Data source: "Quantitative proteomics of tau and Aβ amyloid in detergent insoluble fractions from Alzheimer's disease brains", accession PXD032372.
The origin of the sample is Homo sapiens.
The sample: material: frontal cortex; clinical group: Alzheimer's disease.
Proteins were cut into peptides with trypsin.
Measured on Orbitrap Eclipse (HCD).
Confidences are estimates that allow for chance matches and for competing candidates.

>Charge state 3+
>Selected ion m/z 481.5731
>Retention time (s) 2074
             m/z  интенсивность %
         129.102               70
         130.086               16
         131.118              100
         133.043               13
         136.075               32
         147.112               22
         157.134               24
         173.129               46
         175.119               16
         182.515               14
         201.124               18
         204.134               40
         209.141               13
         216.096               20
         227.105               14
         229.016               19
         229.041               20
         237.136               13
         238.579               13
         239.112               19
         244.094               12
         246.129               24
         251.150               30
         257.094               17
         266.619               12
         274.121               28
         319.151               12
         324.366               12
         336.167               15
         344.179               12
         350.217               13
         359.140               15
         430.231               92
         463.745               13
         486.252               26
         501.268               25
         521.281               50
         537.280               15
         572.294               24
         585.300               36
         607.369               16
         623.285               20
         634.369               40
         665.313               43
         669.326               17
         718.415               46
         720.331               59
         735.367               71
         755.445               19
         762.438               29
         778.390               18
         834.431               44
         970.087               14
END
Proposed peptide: LC[Carbamidomethyl]PTHVYAAPEGK (0.99)
Formula: C64H99N17O19S
Theoretical neutral mass: 1441.7024 Da
Explained intensity: 44%
Backbone bonds with an ion: 10 of 12
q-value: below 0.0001
From protein: Nuclear receptor subfamily 1 group D member 1 (NR1D1, P20393)
Position in protein: 388-400
Order not shown by the fragments: P3-T4, P10-E11
What each peak is: [(129.10, "y1-H2O+"), (130.09, "y1-NH3+"), (133.04, "C(cam) immonium"), (136.08, "Y immonium"), (147.11, "y1+"), (204.13, "y2+"), (246.13, "a2+"), (274.12, "b2+"), (336.17, "int(PTH)"), (359.14, "int(C[Carbamidomethyl]PT)"), (430.23, "y4+"), (486.25, "y9++"), (501.27, "y5+"), (572.29, "y6+"), (585.30, "y11++"), (665.31, "y12++"), (735.37, "y7+"), (834.43, "y8+")]
Probable second peptide in the scan: LHVGNISPTC[Carbamidomethyl]TNK [z=3] - b2+ 251.15, b3+ 350.22, b5+ 521.28, y5+ 623.29, b6+ 634.37, y6+ 720.33